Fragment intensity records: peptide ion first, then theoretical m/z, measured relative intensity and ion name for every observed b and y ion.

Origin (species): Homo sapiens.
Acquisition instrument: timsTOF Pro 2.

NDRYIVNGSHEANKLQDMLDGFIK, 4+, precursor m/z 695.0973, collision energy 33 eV
386.178 53 b(3)
464.287 43 y(4)
578.778 14 b(10)++
579.314 44 y(5)
643.300 41 b(11)++
662.326 70 b(5)
692.398 42 y(6)
711.376 15 y(12)++
746.895 79 y(13)++
761.394 67 b(6)
799.887 65 b(14)++
811.416 82 y(14)++
823.438 36 y(7)
856.429 55 b(15)++
879.946 66 y(15)++
920.458 69 b(16)++
938.465 100 y(8)
1019.490 6 b(9)
1066.524 44 y(9)
1156.549 14 b(10)
1157.548 39 b(20)++
1179.608 15 y(10)
1186.058 48 b(21)++
1259.593 58 b(22)++
1356.629 43 b(12)

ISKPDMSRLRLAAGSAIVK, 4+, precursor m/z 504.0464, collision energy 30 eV
336.673 96 b(6)++
574.356 53 y(6)
649.374 100 b(11)++
720.411 68 b(13)++
748.922 69 b(14)++
792.438 92 b(15)++
794.454 85 y(15)++
827.956 71 b(16)++
829.514 77 y(9)
842.980 56 y(16)++
884.499 70 b(17)++

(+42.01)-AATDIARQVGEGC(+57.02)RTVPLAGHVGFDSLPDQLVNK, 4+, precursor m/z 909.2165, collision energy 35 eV
261.156 55 y(2)
360.224 28 y(3)
401.167 13 b(4)
473.308 30 y(4)
514.251 29 b(5)
601.367 9 y(5)
716.378 41 y(13)++
716.394 58 y(6)
784.907 47 y(14)++
813.418 22 y(15)++
813.446 100 y(7)
864.428 31 b(16)++
905.478 45 y(17)++
912.955 37 b(17)++
926.531 26 y(8)
954.005 58 y(18)++
1013.563 34 y(9)
1033.526 38 b(20)++
1102.055 42 b(21)++
1128.589 49 y(10)
1151.590 22 b(22)++
1154.580 17 b(11)
1275.658 20 y(11)
1332.679 27 y(12)
1333.671 24 y(25)++
1354.664 17 b(26)++
1431.748 10 y(13)

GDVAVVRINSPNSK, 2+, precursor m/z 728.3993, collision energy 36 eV
272.124 65 b(3)
343.161 63 b(4)
442.230 72 b(5)
445.241 11 y(4)
532.273 77 y(5)
646.315 39 y(6)
697.399 56 b(7)
759.400 46 y(7)
915.501 100 y(8)
924.526 45 b(9)
1011.558 67 b(10)
1014.569 41 y(9)
1113.637 90 y(10)
1283.743 96 y(12)

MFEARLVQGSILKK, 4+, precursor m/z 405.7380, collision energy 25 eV
275.208 19 y(2)
279.116 26 b(2)
323.218 46 y(6)++
374.694 60 b(6)++
388.292 100 y(3)
501.376 29 y(4)
571.374 26 y(10)++
588.408 17 y(5)
606.893 39 y(11)++
645.429 31 y(6)
671.414 69 y(12)++
737.416 25 b(13)++
748.381 41 b(6)
773.488 20 y(7)
847.449 19 b(7)
1032.530 11 b(9)

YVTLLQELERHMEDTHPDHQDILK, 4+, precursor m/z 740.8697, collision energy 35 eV
260.197 46 y(2)
263.139 44 b(2)
364.187 71 b(3)
377.216 100 y(6)++
483.256 71 y(8)++
602.309 69 y(10)++
965.505 22 y(8)
1242.600 51 y(20)++
1245.684 21 b(10)

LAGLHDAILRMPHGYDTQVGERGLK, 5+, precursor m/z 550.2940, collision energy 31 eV
260.197 44 y(2)
379.730 77 y(7)++
473.319 33 y(4)
492.293 39 b(5)
530.817 36 b(10)++
551.796 100 y(10)++
596.337 56 b(11)++
602.362 53 y(5)
607.320 34 b(6)
644.863 37 b(12)++
659.383 46 y(6)
661.839 47 y(12)++
678.357 36 b(7)
758.452 25 y(7)
823.435 26 b(15)++
886.510 35 y(8)
987.558 20 y(9)
1102.585 28 y(10)
1322.670 23 y(12)

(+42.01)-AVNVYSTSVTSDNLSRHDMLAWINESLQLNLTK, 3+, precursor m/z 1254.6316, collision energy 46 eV
327.166 46 b(3)
426.235 35 b(4)
475.287 100 y(4)
676.330 28 b(6)
716.430 28 y(6)
887.482 24 y(15)++
916.546 39 y(8)
1159.632 31 y(10)
1543.782 4 y(27)++
1644.304 13 b(29)++

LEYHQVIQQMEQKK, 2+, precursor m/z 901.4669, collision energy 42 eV
532.309 66 y(4)
671.315 86 b(5)
770.383 14 b(6)
791.408 82 y(6)
883.467 38 b(7)
919.467 47 y(7)
1011.526 71 b(8)
1032.551 51 y(8)
1131.619 100 y(9)
1259.678 65 y(10)
1270.625 25 b(10)

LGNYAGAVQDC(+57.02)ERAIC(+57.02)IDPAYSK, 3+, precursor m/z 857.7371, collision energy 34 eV
234.145 3 y(2)
285.156 62 b(3)
397.208 11 y(3)
448.219 46 b(4)
477.223 23 y(8)++
519.256 34 b(5)
565.298 64 y(5)
576.278 46 b(6)
647.315 18 b(7)
647.335 16 y(11)++
680.325 20 y(6)
711.856 23 y(12)++
717.825 22 b(13)++
746.383 23 b(8)
753.344 15 b(14)++
791.871 25 y(13)++
793.409 9 y(7)
809.886 30 b(15)++
849.385 27 y(14)++
874.442 11 b(9)
889.901 11 b(16)++
913.414 49 y(15)++
946.443 12 b(17)++
953.440 42 y(8)
962.948 25 y(16)++
989.469 15 b(10)
998.467 24 y(17)++
1003.957 39 b(18)++
1026.978 100 y(18)++
1062.496 34 y(19)++
1088.001 18 b(20)++
1144.028 32 y(20)++
1169.533 12 b(21)++
1201.049 6 y(21)++
1213.049 17 b(22)++
1229.560 14 y(22)++
1293.662 21 y(11)

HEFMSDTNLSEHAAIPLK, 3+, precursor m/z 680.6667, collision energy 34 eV
260.197 31 y(2)
267.109 36 b(2)
357.250 62 y(3)
375.237 51 y(7)++
414.177 41 b(3)
439.758 42 y(8)++
470.334 28 y(4)
538.229 62 b(9)++
539.816 45 y(10)++
541.371 47 y(5)
545.218 25 b(4)
612.408 46 y(6)
714.796 100 b(12)++
747.277 38 b(6)
748.391 74 y(14)++
749.467 44 y(7)
750.315 37 b(13)++
785.833 46 b(14)++
813.911 45 y(15)++
842.375 64 b(15)++
848.324 42 b(7)
878.509 21 y(8)
887.446 20 y(16)++
947.444 47 b(17)++
951.967 32 y(17)++
962.367 62 b(8)
965.541 37 y(9)
1162.483 17 b(10)
1291.526 30 b(11)
1495.775 42 y(14)
1499.622 34 b(13)

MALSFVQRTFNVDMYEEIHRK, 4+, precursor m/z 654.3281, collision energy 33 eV
341.703 86 y(5)++
403.201 84 b(4)
406.225 99 y(6)++
440.273 50 y(3)
517.776 69 b(9)++
550.269 80 b(5)
553.357 58 y(4)
682.399 65 y(5)
717.346 67 y(11)++
777.396 46 b(7)
811.442 72 y(6)
841.404 74 y(13)++
919.454 47 y(14)++
966.953 51 b(16)++
974.505 40 y(7)
1031.474 47 b(17)++
1034.545 46 b(9)
1105.546 27 y(8)
1106.552 16 y(17)++
1150.068 100 y(18)++
1220.573 40 y(9)

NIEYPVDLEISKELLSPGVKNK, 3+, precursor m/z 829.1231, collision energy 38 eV
228.134 28 b(2)
357.177 47 b(3)
520.240 30 b(4)
542.822 35 y(10)++
642.393 21 y(6)
716.361 36 b(6)
729.425 16 y(7)
822.430 34 b(14)++
827.991 33 y(15)++
831.388 48 b(7)
842.509 60 y(8)
885.504 26 y(16)++
935.038 20 y(17)++
983.565 88 y(18)++
999.525 19 b(18)++
1065.096 26 y(19)++
1084.636 34 y(10)
1129.618 100 y(20)++
1186.160 25 y(21)++
1186.599 9 b(10)
1412.847 15 y(13)